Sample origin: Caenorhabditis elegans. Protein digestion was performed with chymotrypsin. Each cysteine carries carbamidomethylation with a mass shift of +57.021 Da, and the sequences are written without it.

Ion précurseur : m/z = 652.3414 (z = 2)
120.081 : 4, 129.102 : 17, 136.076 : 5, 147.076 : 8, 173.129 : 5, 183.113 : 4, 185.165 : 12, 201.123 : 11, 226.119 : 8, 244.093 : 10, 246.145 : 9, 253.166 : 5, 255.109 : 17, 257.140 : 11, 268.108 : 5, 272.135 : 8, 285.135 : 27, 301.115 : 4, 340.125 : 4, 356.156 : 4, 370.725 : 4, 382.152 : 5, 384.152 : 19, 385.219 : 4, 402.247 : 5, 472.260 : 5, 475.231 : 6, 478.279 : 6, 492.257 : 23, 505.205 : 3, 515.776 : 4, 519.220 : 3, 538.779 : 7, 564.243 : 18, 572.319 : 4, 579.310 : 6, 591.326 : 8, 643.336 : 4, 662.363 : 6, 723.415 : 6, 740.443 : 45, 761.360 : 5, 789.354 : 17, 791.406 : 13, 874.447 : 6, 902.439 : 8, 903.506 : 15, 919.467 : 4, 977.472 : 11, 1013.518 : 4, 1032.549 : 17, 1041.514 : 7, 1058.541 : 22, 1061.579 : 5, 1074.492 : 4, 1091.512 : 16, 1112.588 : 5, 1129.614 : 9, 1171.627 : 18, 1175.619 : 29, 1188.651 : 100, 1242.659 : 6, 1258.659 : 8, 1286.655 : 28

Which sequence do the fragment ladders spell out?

The precursor at m/z 652.3414 with charge 2+ has a neutral mass of 1302.668 Da.

The y ions, taken from the C-terminus, build up from water plus a proton (19.018):
y1 147.076: +128.058 = Q
y2 246.145: +99.069 = V
y3 402.247: +156.102 = R
y? 740.443: +338.196 = an unassigned stretch
y? 903.506: +163.063 = Y
y? 1032.549: +129.043 = E
y? 1188.651: +156.102 = R
Beyond the last y ion, up to the whole peptide (MH+): 115.02 = D

b ions read from the N-terminal end; the starting point is a proton (1.007):
b2 272.135: +271.128 = possibly D + R (order not shown)
b4 564.243: +292.108 = possibly E + Y (order not shown)
b6 789.354: +225.111 = possibly P + Q (order not shown)
b7 902.439: +113.085 = L/I
b8 1058.541: +156.102 = R
Delta mass, final b ion to full peptide (MH+ minus water): 227.12 = possibly A + R, or L/I + N, or Q + V (order not shown)

Partial sequence: DREY(225.111 Da)LRVQ. Read L as L or I.

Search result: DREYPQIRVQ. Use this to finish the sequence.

PQ weighs 225.111, for the gap of 225.111.
Its calculated mass is 1302.668 Da, and the precursor gives 1302.668.

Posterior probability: 0.99
Fragment annotation: imm Y at 136.076; y1 at 147.076; PQ internal at 226.119; y2 at 246.145; b2-NH3 at 255.109; b2 at 272.135; y6²⁺ at 370.725; b3-NH3 at 384.152; y3-NH3 at 385.219; y3 at 402.247; b4 at 564.243; b9²⁺ at 579.310; precursor-H2O²⁺ at 643.336; y6-NH3 at 723.415; y6 at 740.443; a6 at 761.360; b6 at 789.354; a7 at 874.447; b7 at 902.439; y7 at 903.506; y8 at 1032.549; b8-NH3 at 1041.514; b8 at 1058.541; y9-NH3 at 1171.627; y9 at 1188.651